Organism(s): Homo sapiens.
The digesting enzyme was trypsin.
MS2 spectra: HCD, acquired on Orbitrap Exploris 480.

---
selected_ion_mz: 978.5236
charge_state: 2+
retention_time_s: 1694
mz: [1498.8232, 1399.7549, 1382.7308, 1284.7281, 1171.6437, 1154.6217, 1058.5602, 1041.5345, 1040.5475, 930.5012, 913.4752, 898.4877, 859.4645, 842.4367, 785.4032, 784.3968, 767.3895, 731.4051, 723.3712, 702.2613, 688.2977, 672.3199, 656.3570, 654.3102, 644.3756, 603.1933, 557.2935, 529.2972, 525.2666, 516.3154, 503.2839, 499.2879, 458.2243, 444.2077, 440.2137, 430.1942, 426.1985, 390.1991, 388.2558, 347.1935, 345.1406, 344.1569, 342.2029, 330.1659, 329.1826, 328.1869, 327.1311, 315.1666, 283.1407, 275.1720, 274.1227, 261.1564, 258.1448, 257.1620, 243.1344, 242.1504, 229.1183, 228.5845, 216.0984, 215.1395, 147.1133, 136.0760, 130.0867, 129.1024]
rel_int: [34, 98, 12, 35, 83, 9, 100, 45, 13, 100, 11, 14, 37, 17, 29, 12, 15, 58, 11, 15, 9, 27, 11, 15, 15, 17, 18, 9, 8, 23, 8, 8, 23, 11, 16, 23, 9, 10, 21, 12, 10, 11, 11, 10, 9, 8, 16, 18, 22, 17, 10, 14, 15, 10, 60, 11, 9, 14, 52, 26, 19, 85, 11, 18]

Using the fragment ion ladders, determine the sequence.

From precursor m/z 978.5236 and charge 2+, the neutral mass comes to 1955.033 Da.

y ions read from the C-terminal end; the starting point is water plus a proton (19.018):
y1 147.1133: +128.0955 = K
y2 275.1720: +128.0587 = Q
y3 388.2558: +113.0838 = L/I
y4 516.3154: +128.0596 = Q
y5 644.3756: +128.0602 = Q
y6 731.4051: +87.0295 = S
y7 859.4645: +128.0594 = Q
y8 930.5012: +71.0367 = A
y9 1058.5602: +128.0590 = Q
y10 1171.6437: +113.0835 = L/I
y11 1284.7281: +113.0844 = L/I
y12 1399.7549: +115.0268 = D
y13 1498.8232: +99.0683 = V
Last y ion to whole peptide (MH+): 457.22 = an unassigned stretch

b fragments, read from the N-terminus, starting with one proton (1.007):
b2 243.1344: +242.1271 = a gap, perhaps E + L/I, or K + N
b3 330.1659: +87.0315 = S
b4 458.2243: +128.0584 = Q
b5 557.2935: +99.0692 = V
b6 672.3199: +115.0264 = D
b7 785.4032: +113.0833 = L/I
b8 898.4877: +113.0845 = L/I

These steps get as far as (242.1271 Da)SQVDLLQAQSQQLQK, leaving the gaps open. Leu and Ile weigh the same, so both are written L.

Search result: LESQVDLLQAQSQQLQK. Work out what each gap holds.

The gap of 242.1271 is LE, calculated 242.127.
Total: 1955.032 Da calculated, 1955.033 Da from the precursor.

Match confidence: 99%
Peak assignments:
mz,ion
129.1024,y1-H2O
130.0867,y1-NH3
147.1133,y1
215.1395,a2
216.0984,internal SQ
229.1183,internal DL
242.1504,internal LQ
243.1344,b2
257.1620,y2-H2O
258.1448,y2-NH3
275.1720,y2
315.1666,internal SQV
327.1311,internal ESQ-H2O
328.1869,internal VDL
330.1659,b3
342.2029,internal DLL
344.1569,internal QSQ
345.1406,internal ESQ
388.2558,y3
430.1942,internal SQVD
440.2137,b4-H2O
444.2077,internal ESQV
458.2243,b4
499.2879,y4-NH3
516.3154,y4
529.2972,a5
557.2935,b5
644.3756,y5
654.3102,b6-H2O
672.3199,b6
731.4051,y6
767.3895,b7-H2O
785.4032,b7
842.4367,y7-NH3
859.4645,y7
898.4877,b8
913.4752,y8-NH3
930.5012,y8
1040.5475,y9-H2O
1041.5345,y9-NH3
1058.5602,y9
1154.6217,y10-NH3
1171.6437,y10
1284.7281,y11
1382.7308,y12-NH3
1399.7549,y12
1498.8232,y13